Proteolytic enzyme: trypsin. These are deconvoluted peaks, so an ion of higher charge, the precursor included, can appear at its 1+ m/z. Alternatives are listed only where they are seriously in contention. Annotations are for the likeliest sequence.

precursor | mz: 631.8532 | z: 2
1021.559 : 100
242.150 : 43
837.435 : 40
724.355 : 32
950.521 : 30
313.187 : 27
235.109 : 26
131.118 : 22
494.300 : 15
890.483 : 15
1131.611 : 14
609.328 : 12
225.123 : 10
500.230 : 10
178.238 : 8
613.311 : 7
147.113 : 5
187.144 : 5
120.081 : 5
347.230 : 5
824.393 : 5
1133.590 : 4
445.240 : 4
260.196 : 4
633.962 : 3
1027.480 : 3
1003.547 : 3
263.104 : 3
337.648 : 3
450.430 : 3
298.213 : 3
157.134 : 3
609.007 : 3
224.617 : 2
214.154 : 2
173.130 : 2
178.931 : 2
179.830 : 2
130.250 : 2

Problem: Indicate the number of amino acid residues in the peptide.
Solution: The peptide is 11 residues long.

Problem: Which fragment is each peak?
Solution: 147.113 [y1], 260.196 [y2], 347.230 [y3], 494.300 [y4], 609.328 [y5], 724.355 [y6], 837.435 [y7], 950.521 [y8], 1021.559 [y9], 242.150 [b2], 313.187 [b3], 1003.547 [y9-H2O], 1131.611 [y10-H2O], 225.123 [b2-NH3], 214.154 [a2], 235.109 [int FS], 263.104 [int DF], 298.213 [int ALI], 120.081 [imm F]

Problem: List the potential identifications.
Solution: LQALIDDFSLK (high)

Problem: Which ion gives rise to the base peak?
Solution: Peak m/z 1021.559 -> y9: the last 9 residues (ALIDDFSLK), charge 1+.

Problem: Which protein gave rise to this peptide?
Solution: Fibronectin type-III domain-containing protein 3a isoform X1 (LOC113501482, A0A7E5WE53, Trichoplusia ni), residues 319 to 329.

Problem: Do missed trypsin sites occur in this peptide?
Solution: Missed sites: 0.

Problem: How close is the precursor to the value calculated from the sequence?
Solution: The calculated m/z is 631.8532, so the error is 0.0 ppm.